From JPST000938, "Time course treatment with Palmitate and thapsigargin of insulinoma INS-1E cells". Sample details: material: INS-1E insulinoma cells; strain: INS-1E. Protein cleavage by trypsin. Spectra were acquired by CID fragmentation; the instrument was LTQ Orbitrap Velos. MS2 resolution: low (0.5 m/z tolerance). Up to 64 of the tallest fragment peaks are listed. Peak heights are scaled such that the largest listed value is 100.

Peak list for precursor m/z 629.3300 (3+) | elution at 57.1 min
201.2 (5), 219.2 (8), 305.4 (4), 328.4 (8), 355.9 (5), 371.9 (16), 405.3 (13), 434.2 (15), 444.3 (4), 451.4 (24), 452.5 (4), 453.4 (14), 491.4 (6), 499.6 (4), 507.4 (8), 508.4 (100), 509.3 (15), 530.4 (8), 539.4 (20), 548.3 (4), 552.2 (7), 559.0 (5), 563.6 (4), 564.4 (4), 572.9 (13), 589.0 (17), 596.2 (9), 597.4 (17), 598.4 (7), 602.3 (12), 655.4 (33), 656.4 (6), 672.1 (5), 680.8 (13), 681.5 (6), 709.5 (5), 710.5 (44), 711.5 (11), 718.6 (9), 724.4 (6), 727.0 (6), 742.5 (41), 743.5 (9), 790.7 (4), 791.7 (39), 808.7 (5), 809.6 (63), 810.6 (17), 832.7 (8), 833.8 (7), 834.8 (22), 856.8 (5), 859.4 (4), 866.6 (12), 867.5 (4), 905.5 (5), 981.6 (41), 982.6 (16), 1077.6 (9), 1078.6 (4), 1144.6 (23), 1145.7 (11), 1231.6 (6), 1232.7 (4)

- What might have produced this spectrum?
  (+304.21)-EYLVGDYSM(+15.99)GK(+304.21) 99%

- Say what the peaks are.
  508.4: y2
809.6: b4
710.5: b3
981.6: b6
742.5: y4
655.4: y3
451.4: y1
1144.6: b7
539.4: y7 2+
810.6: b4 iso1
589.0: y8 2+
597.4: b2
982.6: b6 iso1
371.9: y4 2+
509.3: y2 iso1
453.4: y5 2+
405.3: b4 2+
680.8: b9-H2O 2+
572.9: b7 2+
866.6: b5
711.5: b3 iso1
1145.7: b7 iso1
743.5: y4 iso1
718.6: b10 2+
1077.6: y7
530.4: y7-H2O 2+
328.4: y3 2+
598.4: b2 iso1
656.4: y3 iso1
727.0: y10 2+
1231.6: b8
724.4: y4-H2O
709.5: b10-H2O 2+
905.5: y5
867.5: b5 iso1
1078.6: y7 iso1
452.5: y1 iso1
444.3: y5-H2O 2+
1232.7: b8 iso1

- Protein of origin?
  ARFGEF family member 3 (Arfgef3, A0A8I5ZMK5, Rattus norvegicus), residues 1312 to 1322; the same sequence is also encoded elsewhere (other genes: 1).

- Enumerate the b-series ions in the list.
  b2, b3, b4, b5, b6, b7, b8 and b10.

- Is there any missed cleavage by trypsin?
  None were missed.

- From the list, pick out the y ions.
  y1, y2, y3, y4, y5, y7, y8 and y10.